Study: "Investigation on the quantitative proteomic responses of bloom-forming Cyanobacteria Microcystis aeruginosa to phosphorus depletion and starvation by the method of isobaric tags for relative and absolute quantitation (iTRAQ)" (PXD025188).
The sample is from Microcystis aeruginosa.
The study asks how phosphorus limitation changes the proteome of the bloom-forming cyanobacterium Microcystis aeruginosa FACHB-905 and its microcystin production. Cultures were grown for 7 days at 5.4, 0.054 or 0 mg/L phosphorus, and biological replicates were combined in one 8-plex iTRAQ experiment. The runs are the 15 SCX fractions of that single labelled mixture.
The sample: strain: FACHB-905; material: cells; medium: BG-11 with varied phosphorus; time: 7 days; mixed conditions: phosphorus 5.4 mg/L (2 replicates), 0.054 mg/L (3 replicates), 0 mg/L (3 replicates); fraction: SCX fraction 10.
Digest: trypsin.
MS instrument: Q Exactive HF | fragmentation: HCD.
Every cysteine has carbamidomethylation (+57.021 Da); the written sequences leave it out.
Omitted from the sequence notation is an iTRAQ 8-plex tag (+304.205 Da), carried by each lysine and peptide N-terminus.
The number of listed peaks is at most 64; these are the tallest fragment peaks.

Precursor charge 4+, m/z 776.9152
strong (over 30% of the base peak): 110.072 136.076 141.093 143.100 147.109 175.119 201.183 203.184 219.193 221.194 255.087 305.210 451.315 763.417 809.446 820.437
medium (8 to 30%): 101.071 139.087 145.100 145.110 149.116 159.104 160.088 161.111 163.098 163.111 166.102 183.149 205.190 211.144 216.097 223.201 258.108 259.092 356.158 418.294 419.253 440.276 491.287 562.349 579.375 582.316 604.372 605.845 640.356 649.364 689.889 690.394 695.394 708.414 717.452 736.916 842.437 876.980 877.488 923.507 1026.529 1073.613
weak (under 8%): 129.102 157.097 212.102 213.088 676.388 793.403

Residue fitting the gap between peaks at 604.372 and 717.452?
Gap of 113.080 observed, consistent with residue mass 113.084 for leucine or isoleucine (L/I).

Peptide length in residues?
The peptide has 22 residues.

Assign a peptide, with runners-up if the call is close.
WLLVQEHSVENLDGSGLSQEQK [0.99]

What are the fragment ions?
y1 = 451.315, y2 = 579.375, y3 = 708.414, y5 = 923.507, b1 = 491.287, b2 = 604.372, b3 = 717.452, b6 = 1073.613, b7^2 = 605.845, b8^2 = 649.364, b10^2 = 763.417, b11^2 = 820.437, b12^2 = 876.980, y2-NH3 = 562.349, y8-NH3^2 = 582.316, b8-H2O^2 = 640.356, b9-H2O^2 = 689.889, b16-NH3^2 = 1026.529, immonium Q = 101.071, immonium H = 110.072, whole tag = 305.210, b9-H2O^2 isotope = 690.394, b12^2 isotope = 877.488

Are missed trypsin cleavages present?
Zero missed sites.

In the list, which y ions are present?
y1, y2, y3 and y5.